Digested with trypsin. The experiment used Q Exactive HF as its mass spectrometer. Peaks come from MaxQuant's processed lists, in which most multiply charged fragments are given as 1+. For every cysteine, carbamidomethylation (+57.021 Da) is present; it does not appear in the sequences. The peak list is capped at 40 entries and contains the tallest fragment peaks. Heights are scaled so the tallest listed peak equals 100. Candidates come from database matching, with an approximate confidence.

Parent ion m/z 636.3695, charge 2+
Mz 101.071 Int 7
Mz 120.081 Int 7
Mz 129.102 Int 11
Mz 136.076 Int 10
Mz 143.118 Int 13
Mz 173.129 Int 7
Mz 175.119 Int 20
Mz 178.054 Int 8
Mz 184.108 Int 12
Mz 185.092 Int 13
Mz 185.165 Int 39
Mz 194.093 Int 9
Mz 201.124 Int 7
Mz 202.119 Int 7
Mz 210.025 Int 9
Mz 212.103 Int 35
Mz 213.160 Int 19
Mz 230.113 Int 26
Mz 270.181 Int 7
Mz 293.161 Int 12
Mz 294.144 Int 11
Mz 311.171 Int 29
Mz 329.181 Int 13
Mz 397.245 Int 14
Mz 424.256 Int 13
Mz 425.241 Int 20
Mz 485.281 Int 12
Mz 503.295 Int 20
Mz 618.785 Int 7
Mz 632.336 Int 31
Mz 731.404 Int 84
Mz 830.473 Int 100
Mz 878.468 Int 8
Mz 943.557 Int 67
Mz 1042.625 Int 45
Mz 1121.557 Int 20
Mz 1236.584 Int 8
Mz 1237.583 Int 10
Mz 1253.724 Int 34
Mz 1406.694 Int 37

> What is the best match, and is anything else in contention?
{"QTVIVVENLTR": "99%"}

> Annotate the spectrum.
175.119 y(1); 503.295 y(4); 632.336 y(5); 731.404 y(6); 830.473 y(7); 943.557 y(8); 1042.625 y(9); 230.113 b(2); 329.181 b(3); 485.281 y(4)-H2O; 212.103 b(2)-H2O; 311.171 b(3)-H2O; 424.256 b(4)-H2O; 425.241 b(4)-NH3; 101.071 a(1); 202.119 a(2); 173.129 internal-TV-CO; 185.165 internal-VI-CO; 201.124 internal-TV; 213.160 internal-VI

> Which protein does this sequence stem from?
[NU+] prion formation protein 1 (NEW1, Q08972, Saccharomyces cerevisiae), residues 406 to 416.